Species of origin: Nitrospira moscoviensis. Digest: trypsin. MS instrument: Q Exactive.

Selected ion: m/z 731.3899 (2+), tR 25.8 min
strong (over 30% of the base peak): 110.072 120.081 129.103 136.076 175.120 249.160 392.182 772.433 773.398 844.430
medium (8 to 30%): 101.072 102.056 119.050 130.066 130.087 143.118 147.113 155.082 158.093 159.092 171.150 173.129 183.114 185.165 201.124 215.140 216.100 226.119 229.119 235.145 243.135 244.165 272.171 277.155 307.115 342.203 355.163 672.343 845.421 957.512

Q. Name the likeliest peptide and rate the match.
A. YLDLLATGGSQAPR [99%]

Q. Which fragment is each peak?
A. 101.072 (immonium Q); 136.076 (immonium Y); 158.093 (y1-NH3); 175.120 (y1); 201.124 (internal LD-CO); 216.100 (internal SQ); 229.119 (internal LD); 249.160 (a2); 272.171 (y2); 277.155 (b2); 342.203 (internal LDL); 392.182 (b3); 672.343 (y7); 772.433 (b7-H2O); 773.398 (y8); 844.430 (y9); 957.512 (y10)

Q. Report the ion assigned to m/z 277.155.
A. m/z 277.155 is due to b2, that is, the first 2 residues (YL), charge 1+.